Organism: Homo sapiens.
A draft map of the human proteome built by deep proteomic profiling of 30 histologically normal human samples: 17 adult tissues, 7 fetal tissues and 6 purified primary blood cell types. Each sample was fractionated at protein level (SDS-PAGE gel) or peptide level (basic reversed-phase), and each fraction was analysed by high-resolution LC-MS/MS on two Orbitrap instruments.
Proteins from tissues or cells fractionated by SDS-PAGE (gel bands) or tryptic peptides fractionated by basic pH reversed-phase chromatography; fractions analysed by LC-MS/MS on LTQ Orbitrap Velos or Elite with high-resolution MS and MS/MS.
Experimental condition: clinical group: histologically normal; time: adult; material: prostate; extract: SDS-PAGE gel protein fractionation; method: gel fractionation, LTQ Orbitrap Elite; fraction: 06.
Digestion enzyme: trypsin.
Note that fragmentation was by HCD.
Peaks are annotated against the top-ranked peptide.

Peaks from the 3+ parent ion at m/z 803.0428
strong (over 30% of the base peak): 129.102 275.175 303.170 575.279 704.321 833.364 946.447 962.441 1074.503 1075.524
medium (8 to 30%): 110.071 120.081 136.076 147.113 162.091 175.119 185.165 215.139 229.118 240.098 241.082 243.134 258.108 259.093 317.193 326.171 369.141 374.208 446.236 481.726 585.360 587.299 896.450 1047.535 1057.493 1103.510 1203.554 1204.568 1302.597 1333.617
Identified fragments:
m/z 175.119: y1+
m/z 215.139: int. LE-CO
m/z 229.118: int. LD
m/z 240.098: int. EQ-H2O
m/z 241.082: int. EE-H2O
m/z 243.134: int. LE
m/z 258.108: int. EQ
m/z 259.093: int. EE
m/z 317.193: y3+
m/z 446.236: y4+
m/z 481.726: b8++
m/z 575.279: y5+
m/z 587.299: b5+
m/z 704.321: y6+
m/z 833.364: y7+
m/z 946.447: y8+
m/z 962.441: b8+
m/z 1047.535: a9+
m/z 1074.503: y9+
m/z 1075.524: b9+
m/z 1203.554: y10+
m/z 1204.568: b10+
m/z 1333.617: b11+
Interpretation: KMAQQM(ox)LDLEEQLEEEEAAR, probability 95%
PTMs: oxidation on M6 | Chemical formula: C98H163N27O39S2 | Calculated mass: 2406.1043 Da | Mass error: +0.9 ppm | From protein: Myosin-11 (MYH11, P35749) | Position in protein: 947-966 | Taxon: Homo sapiens | Measured neutral mass: 2406.107 Da | Stretches of unproven order: K1-Q5, M6-D8